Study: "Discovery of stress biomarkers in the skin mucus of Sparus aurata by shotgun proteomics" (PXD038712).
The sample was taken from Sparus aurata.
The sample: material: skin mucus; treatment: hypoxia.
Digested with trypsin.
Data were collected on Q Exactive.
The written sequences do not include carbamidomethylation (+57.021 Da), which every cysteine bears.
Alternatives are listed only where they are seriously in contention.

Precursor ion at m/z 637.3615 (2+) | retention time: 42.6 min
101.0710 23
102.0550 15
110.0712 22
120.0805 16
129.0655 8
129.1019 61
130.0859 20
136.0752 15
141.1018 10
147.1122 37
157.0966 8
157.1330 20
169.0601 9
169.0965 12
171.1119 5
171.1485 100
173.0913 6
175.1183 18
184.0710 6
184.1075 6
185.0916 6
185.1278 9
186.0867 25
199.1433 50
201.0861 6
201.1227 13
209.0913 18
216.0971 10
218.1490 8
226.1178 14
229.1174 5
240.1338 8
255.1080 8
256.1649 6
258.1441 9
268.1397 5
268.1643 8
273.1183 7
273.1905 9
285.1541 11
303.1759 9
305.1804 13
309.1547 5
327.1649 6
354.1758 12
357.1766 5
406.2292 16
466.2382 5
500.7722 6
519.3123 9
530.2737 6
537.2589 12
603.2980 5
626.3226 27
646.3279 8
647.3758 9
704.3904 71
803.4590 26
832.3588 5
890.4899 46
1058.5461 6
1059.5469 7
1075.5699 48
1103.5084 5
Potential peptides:
- VVGQSVGGALTSAK (prob. 0.99)
Matched intensity: 67%
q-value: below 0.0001
Protein match: AVL9 homolog (S. cerevisiase) (AVL9, A0A671YAQ2)
Residues: 620-633
Protein's organism: Sparus aurata
Neutral mass: 1272.708 Da
Ion assignments: 147.11 [y1] | 218.15 [y2] | 305.18 [y3] | 406.23 [y4] | 519.31 [y5] | 647.38 [y7] | 704.39 [y8] | 803.46 [y9] | 890.49 [y10] | 1075.57 [y12] | 199.14 [b2] | 256.16 [b3] | 129.10 [y1-H2O] | 130.09 [y1-NH3] | 201.12 [y2-NH3] | 500.77 [y11-H2O++] | 1058.55 [y12-NH3] | 171.15 [a2] | 129.07 [int GA] | 157.10 [int VG] | 157.13 [int AL-CO] | 185.13 [int AL] | 186.09 [int GQ] | 216.10 [int QS] | 255.11 [int GQS-H2O] | 273.12 [int GQS] | 285.15 [int VGQ] | 101.07 [imm(Q)] | 1059.55 [y12-NH3 13C]